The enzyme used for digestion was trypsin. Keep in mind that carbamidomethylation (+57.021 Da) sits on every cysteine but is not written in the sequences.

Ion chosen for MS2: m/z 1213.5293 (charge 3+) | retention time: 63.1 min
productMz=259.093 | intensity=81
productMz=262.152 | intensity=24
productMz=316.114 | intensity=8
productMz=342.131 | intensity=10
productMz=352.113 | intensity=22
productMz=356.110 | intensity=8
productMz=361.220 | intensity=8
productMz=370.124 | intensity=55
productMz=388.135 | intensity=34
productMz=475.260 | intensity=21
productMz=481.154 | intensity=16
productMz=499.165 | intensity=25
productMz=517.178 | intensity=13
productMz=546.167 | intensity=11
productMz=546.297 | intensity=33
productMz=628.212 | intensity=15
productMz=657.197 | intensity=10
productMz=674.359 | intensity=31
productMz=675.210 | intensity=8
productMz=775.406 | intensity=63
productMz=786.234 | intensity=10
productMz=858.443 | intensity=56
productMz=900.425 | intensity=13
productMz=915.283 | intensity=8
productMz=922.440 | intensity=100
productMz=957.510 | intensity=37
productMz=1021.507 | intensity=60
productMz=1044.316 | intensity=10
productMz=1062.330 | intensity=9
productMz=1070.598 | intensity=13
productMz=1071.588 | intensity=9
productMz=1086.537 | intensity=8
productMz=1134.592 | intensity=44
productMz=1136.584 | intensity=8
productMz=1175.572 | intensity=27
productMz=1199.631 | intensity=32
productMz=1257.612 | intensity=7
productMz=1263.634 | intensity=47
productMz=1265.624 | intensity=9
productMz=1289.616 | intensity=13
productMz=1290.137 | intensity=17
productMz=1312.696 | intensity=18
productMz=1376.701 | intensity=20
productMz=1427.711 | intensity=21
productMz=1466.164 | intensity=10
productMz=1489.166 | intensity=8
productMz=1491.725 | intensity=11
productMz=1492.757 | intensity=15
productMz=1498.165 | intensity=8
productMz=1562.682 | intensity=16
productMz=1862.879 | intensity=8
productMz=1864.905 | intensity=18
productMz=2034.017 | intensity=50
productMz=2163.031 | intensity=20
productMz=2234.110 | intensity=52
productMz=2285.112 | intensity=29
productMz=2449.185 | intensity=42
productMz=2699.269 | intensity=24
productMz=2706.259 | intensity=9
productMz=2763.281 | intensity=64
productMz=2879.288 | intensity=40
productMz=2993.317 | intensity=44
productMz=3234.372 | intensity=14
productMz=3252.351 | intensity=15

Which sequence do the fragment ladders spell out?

The neutral mass of the precursor (m/z 1213.5293, 3+) is 3637.566 Da.

The y ions, taken from the C-terminus, build up from water plus a proton (19.018):
y2 262.152: +243.134 = maybe D + K, or R + S; order not shown
y3 361.220: +99.068 = V
y4 475.260: +114.040 = N
y5 546.297: +71.037 = A
y6 674.359: +128.062 = Q
y7 775.406: +101.047 = T
y8 922.440: +147.034 = M(+15.99)
y9 1021.507: +99.067 = V
y10 1134.592: +113.085 = L/I
y11 1263.634: +129.042 = E
y12 1376.701: +113.067 = L/I
y13 1491.725: +115.024 = D
y 2163.031: +671.306 = an unassigned stretch
y 2706.259: +543.228 = an unassigned stretch
y 2763.281: +57.022 = G
y 2993.317: +230.036 = maybe D + D
Gap between the last y ion and the whole peptide (MH+): 645.26 = an unassigned stretch

The b-ion series, read from the N-terminus, with a start of 1.007 (one proton):
b2 259.093: +258.086 = maybe E + E
b3 388.135: +129.042 = E
b4 517.178: +129.043 = E
b 1062.330: +545.152 = an unassigned stretch

Given the precursor mass, the b ion at 517.178 and the y ion at 2993.317 break bonds that are 129.09 apart: E
Given the precursor mass, the b ion at 1062.330 and the y ion at 2706.259 break bonds that are 129.01 apart: E
Given the precursor mass, the b ion at 1062.330 and the y ion at 2163.031 break bonds that are 414.22 apart: an unassigned stretch

The steps fix <258.086>EEE<230.036>GE<414.22><671.306>DLELVM[Oxidation]TQANV<243.134>, where a mass stands for residues that they leave open. Leu and Ile weigh the same, so both are written L.

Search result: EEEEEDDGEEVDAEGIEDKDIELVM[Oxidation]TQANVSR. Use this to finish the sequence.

The gap of 258.086 is EE, calculated 258.085.
The gap of 230.036 is DD, calculated 230.054.
The gap of 414.22 is EVDA, calculated 414.175.
The gap of 671.306 is EGIEDK, calculated 671.313.
The gap of 243.134 is SR, calculated 243.133.
Whole peptide: calculated 3637.558 Da, measured 3637.566.

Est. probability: 99%
Ion assignments:
262.15  y(2)+
361.22  y(3)+
475.26  y(4)+
546.30  y(5)+
674.36  y(6)+
775.41  y(7)+
922.44  y(8)+
1021.51  y(9)+
1134.59  y(10)+
1263.63  y(11)+
1376.70  y(12)+
1491.73  y(13)+
2034.02  y(18)+
2163.03  y(19)+
2234.11  y(20)+
2706.26  y(24)+
2763.28  y(25)+
2993.32  y(27)+
259.09  b(2)+
388.14  b(3)+
517.18  b(4)+
1062.33  b(9)+
858.44  y(8)-CH4SO+
957.51  y(9)-CH4SO+
1070.60  y(10)-CH4SO+
1199.63  y(11)-CH4SO+
2285.11  y(21)-CH4SO+
3234.37  y(29)-NH3+
370.12  b(3)-H2O+
499.17  b(4)-H2O+
628.21  b(5)-H2O+
915.28  b(8)-H2O+
1044.32  b(9)-H2O+
316.11  int. GEE